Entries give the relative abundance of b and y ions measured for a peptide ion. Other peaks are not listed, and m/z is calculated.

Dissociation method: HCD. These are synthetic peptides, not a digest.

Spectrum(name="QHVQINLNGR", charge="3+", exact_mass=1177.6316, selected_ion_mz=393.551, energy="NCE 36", moz=np.array([365.193, 346.183, 459.267, 175.119, 266.125, 232.140, 573.310, 493.252]), y=np.array([100, 75, 69, 61, 52, 43, 41, 29]), annotation=["b3", "y3", "y4", "y1", "b2", "y2", "y5", "b4"])

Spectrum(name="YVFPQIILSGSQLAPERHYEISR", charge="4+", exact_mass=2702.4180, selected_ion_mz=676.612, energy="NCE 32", moz=np.array([865.434, 921.977, 629.320, 978.518, 593.802, 263.139, 685.862, 1035.061, 765.413, 821.918, 748.403, 814.436, 749.892, 793.408, 814.765, 1099.090, 861.487, 635.319, 175.119, 410.207, 614.987, 375.235, 804.400, 667.341, 396.204]), y=np.array([100, 76, 64, 62, 61, 57, 48, 43, 34, 26, 26, 23, 22, 18, 15, 11, 11, 10, 9, 8, 6, 6, 6, 5, 4]), annotation=["y15++", "y16++", "y10++", "y17++", "y9++", "b2", "y11++", "y18++", "y20+++", "y14++", "b6", "y21+++", "y12++", "y13++", "b21+++", "y19++", "b7", "b5", "y1", "b3", "y16+++", "y3", "y6", "y5", "y9+++"])

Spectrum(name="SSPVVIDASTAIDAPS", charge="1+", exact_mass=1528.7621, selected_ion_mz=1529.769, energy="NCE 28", moz=np.array([769.409, 470.261, 583.345, 1028.526, 371.193, 856.441, 698.372, 1327.674, 1141.610, 1256.637, 957.489]), y=np.array([100, 89, 50, 45, 36, 31, 30, 30, 28, 23, 17]), annotation=["b8", "b5", "b6", "b11", "b4", "b9", "b7", "b14", "b12", "b13", "b10"])

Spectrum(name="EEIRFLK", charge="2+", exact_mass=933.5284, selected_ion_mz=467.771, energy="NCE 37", moz=np.array([147.113, 528.278, 676.450, 675.346, 563.366, 259.092, 805.493, 260.197, 788.430, 338.729, 407.265, 403.250, 372.177, 264.642, 282.187, 338.177]), y=np.array([100, 70, 49, 33, 30, 28, 21, 18, 17, 14, 13, 5, 2, 2, 1, 1]), annotation=["y1", "b4", "y5", "b5", "y4", "b2", "y6", "y2", "b6", "y5++", "y3", "y6++", "b3", "b4++", "y4++", "b5++"])

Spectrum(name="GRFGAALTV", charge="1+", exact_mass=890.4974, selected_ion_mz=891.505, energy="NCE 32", moz=np.array([214.130, 774.426, 673.378, 219.134, 560.294, 361.198, 489.257, 418.220]), y=np.array([100, 72, 50, 46, 45, 36, 26, 22]), annotation=["b2", "b8", "b7", "y2", "b6", "b3", "b5", "b4"])

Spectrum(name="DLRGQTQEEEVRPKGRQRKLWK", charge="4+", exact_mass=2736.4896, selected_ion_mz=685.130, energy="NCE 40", moz=np.array([570.299, 147.113, 785.100, 517.995, 671.347, 648.904, 385.219, 333.192, 604.023, 928.448, 627.329, 229.118, 561.009, 799.406, 1057.491, 1186.533, 446.276, 723.406, 722.049, 858.531, 442.241, 336.177]), y=np.array([100, 77, 73, 68, 57, 57, 49, 48, 42, 39, 37, 33, 29, 28, 25, 25, 23, 22, 19, 16, 15, 13]), annotation=["b5", "y1", "y19+++", "y12+++", "b6", "y10++", "b3", "y2", "y14+++", "b8", "b16+++", "b2", "y13+++", "b7", "b9", "b10", "y3", "y17+++", "b18+++", "y6", "b4", "b6++"])

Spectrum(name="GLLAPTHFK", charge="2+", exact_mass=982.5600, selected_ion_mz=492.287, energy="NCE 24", moz=np.array([629.341, 284.197, 700.378, 407.235, 813.462, 171.113, 355.234, 315.174, 350.692, 147.113, 294.181, 431.240, 463.777, 532.288, 837.462, 690.393]), y=np.array([100, 62, 57, 46, 31, 28, 26, 20, 9, 5, 5, 4, 3, 3, 3, 2]), annotation=["y5", "b3", "y6", "y7++", "y7", "b2", "b4", "y5++", "y6++", "y1", "y2", "y3", "y8++", "y4", "b8", "b7"])

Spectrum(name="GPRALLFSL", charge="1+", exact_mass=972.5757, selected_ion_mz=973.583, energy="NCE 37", moz=np.array([311.183, 155.081, 608.388, 842.488]), y=np.array([100, 42, 36, 31]), annotation=["b3", "b2", "b6", "b8"])

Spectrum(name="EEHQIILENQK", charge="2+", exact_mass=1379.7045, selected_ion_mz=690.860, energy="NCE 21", moz=np.array([561.817, 744.425, 637.294, 631.341, 857.509, 626.338, 985.568, 524.210, 750.378, 396.151, 389.214, 518.257, 992.505, 1234.606, 863.462, 147.113]), y=np.array([100, 28, 25, 24, 24, 22, 21, 19, 17, 17, 16, 16, 15, 7, 7, 7]), annotation=["y9++", "y6", "b5", "y5", "y7", "y10++", "y8", "b4", "b6", "b3", "y3", "y4", "b8", "b10", "b7", "y1"])